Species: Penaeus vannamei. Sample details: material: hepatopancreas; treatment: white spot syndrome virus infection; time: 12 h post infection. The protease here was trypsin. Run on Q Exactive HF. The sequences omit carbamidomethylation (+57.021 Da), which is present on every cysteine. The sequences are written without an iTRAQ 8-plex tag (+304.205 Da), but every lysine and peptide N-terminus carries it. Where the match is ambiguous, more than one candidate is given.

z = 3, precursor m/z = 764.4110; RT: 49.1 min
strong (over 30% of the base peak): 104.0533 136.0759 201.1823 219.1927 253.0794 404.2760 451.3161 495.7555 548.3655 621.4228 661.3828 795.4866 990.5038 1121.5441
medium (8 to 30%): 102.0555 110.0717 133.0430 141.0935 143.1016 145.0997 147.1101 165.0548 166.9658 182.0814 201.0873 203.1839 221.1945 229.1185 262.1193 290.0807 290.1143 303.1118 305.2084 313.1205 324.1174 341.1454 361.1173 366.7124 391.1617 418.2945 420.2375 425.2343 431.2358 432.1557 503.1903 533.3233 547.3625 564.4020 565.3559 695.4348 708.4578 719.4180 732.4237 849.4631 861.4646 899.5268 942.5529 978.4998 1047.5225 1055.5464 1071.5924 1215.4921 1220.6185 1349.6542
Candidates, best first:
1. N(+0.98)IQAEEMVEFSSGLK (0.99)
Modifications: deamidation on N1
Calculated mass: 2290.1976 Da
Share of listed intensity explained: 38%
Bond coverage: 14 of 14
Neutral mass: 2290.211 Da
Order not shown by the fragments: none
Fragment ions: 102.06 imm E | 104.05 imm M | 420.24 b1+ | 451.32 y1+ | 533.32 b2+ | 564.40 y2+ | 621.42 y3+ | 661.38 b3+ | 708.46 y4+ | 732.42 b4+ | 795.49 y5+ | 861.46 b5+ | 942.55 y6+ | 990.50 b6+ | 1071.59 y7+ | 1121.54 b7+ | 1220.62 b8+ | 1349.65 b9+